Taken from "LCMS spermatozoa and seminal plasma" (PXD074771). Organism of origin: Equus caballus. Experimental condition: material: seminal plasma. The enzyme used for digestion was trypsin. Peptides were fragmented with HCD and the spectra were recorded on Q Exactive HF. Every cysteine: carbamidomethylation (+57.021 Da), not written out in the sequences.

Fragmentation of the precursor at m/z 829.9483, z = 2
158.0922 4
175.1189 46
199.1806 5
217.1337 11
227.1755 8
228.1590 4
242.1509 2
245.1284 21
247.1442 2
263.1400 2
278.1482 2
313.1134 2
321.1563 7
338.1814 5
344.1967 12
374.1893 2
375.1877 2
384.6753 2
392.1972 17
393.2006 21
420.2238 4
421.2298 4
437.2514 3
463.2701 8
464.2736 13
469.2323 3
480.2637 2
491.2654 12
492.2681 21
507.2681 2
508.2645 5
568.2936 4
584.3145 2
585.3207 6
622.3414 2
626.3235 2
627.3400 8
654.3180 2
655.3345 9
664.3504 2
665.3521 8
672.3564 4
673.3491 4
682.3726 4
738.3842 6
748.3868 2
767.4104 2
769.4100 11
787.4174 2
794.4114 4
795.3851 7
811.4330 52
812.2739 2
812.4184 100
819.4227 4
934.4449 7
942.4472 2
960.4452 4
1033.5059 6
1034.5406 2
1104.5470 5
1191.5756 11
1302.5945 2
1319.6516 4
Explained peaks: y1+ (175.1189) | y11+ (1191.5756) | b2+ (227.1755) | y8+ (934.4449) | y9+ (1033.5059) | a2+ (199.1806) | y10+ (1104.5470) | y1-NH3+ (158.0922) | y12+ (1319.6516) | y7+ (819.4227) | y12-NH3+ (1302.5945) | y6+ (748.3868)
Suggested sequence: LLLQSAVDANMNTLR [0.99]
Modified residues: none
Formula: C70H123N21O23S
Monoisotopic mass: 1657.8821 Da
Bond coverage: 9 of 14
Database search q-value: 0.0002
Protein match: Beta-mannosidase (MANBA, A0A9L0TSA5)
Residues: 378-392
Protein's organism: Equus caballus